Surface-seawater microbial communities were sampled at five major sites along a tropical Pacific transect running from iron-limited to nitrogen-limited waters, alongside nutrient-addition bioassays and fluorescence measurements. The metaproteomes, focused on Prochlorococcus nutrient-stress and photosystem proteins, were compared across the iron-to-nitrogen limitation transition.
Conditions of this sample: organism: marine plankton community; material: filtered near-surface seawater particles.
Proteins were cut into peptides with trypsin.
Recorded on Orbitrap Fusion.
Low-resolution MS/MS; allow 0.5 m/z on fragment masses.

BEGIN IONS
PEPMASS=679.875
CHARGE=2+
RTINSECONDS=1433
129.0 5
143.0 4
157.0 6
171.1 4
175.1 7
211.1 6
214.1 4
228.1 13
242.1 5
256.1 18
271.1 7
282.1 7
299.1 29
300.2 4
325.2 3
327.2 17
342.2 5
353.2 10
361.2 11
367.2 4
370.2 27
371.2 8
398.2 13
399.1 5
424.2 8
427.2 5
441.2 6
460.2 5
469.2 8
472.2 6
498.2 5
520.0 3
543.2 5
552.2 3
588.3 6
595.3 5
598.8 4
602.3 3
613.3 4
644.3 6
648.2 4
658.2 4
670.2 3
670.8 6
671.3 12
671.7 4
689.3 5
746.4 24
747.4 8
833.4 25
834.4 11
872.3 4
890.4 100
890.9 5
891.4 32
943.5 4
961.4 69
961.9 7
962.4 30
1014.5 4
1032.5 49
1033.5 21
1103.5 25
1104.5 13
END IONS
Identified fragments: 175.1 (y1 +R), 361.2 (y3 +SV), 460.2 (y4 +V), 588.3 (y5 +Q), 689.3 (y6 +T), 746.4 (y7 +G), 833.4 (y8 +S), 890.4 (y9 +G), 961.4 (y10 +A), 1032.5 (y11 +A), 1103.5 (y12 +A), 552.2 (y12(2+)), 157.0 (b2 +VG), 256.1 (b3 +V), 327.2 (b4 +A), 398.2 (b5 +A), 469.2 (b6 +A), 613.3 (b8 +GS), 670.2 (b9 +G), 872.3 (y9-H2O), 943.5 (y10-H2O), 1014.5 (y11-H2O), 595.3 (b8-H2O), 129.0 (a2), 228.1 (a3), 299.1 (a4), 370.2 (a5), 441.2 (a6), 670.8 (p-H2O(2+)), 747.4 (y7+i), 834.4 (y8+i), 1033.5 (y11+i), 1104.5 (y12+i)
Likeliest peptide: VGVAAAGSGTQVSVR
Estimated confidence: 99%
Competing matches: -
Modified residues: none | Molecular formula: C56H99N19O20 | Calculated monoisotopic mass: 1357.7314 Da | Matched intensity: 72% | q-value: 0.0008 | Measured neutral mass: 1357.735 Da | Order not fixed by the main ion series: V1-G2, S13-V14